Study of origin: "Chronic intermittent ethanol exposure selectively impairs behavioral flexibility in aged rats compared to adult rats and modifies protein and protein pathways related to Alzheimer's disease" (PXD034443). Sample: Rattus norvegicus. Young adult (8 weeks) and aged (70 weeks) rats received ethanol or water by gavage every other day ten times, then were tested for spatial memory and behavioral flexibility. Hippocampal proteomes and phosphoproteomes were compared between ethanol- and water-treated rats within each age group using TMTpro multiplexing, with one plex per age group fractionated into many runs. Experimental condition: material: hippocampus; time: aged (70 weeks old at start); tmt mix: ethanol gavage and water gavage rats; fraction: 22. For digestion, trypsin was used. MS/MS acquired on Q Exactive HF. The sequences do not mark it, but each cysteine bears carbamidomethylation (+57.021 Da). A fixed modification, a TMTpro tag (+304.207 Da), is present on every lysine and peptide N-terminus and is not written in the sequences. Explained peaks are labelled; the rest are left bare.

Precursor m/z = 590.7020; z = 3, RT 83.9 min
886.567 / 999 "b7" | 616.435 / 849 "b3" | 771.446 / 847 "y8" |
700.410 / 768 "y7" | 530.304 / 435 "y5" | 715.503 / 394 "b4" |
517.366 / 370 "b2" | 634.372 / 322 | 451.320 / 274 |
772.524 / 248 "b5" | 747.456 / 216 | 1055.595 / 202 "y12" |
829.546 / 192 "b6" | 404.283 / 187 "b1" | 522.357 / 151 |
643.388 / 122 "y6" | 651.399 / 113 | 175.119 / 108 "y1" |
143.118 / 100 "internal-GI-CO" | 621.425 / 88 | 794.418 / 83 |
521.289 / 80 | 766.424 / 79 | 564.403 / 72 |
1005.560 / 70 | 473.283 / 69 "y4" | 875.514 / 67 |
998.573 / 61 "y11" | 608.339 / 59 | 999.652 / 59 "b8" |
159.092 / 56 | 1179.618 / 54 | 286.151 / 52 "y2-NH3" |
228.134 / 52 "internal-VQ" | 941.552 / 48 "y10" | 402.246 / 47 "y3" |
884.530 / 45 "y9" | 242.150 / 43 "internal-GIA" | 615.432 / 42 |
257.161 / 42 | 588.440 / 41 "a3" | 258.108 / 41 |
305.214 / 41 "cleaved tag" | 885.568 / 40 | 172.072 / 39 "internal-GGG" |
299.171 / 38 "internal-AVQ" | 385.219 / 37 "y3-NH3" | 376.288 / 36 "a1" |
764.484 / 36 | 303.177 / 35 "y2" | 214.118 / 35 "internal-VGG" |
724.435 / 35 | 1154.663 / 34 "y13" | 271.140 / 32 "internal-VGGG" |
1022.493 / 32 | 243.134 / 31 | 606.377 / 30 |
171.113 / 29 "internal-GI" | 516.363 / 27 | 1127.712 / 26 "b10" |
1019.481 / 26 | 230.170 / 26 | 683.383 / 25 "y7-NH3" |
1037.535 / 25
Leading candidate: VLVVGGGIAGLGAVQR (very strong, 99%)
Precursor mass error: -0.4 ppm | Explained intensity: 75% | Backbone bonds with an ion: 15 of 15 | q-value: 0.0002 | Precursor neutral mass: 1769.084 Da